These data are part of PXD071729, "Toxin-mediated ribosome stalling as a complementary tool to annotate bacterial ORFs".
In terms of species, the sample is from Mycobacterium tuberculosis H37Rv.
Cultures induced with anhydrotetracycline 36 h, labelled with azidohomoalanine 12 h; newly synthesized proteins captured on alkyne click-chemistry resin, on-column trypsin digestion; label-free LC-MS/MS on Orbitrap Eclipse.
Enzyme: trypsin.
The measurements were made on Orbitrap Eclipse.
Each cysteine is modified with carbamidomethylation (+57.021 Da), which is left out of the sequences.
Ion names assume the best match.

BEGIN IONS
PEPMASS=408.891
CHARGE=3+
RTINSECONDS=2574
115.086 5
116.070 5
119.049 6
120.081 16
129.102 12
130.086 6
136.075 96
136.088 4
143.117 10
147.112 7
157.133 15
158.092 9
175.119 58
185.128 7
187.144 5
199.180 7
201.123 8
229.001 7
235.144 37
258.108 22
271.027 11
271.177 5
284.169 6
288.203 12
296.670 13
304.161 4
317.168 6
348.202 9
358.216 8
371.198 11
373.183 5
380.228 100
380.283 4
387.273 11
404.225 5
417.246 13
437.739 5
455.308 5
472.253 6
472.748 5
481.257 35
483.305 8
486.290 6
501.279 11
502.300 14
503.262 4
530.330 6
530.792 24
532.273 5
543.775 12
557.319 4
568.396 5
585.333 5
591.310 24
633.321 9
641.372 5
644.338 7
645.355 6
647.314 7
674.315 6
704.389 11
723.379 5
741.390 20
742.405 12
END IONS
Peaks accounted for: y1 +K = 147.112, y2 +H = 284.169, y6 = 644.338, y7 +P = 741.390, b2 +IA = 185.128, b4 +AD = 371.198, y1-H2O = 129.102, y1-NH3 = 130.086, y7-H2O = 723.379, a2 = 157.133
Best candidate: IAADLPSTATHK
Assignment confidence: strong, 90%
Modified residues: none
Elemental formula: C53H89N15O18
Intensity explained: 11%
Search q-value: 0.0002
Taxon: Mycobacterium tuberculosis
Neutral mass: 1223.651 Da
Order taken from the database: I1-A2, A3-D4, S7-T10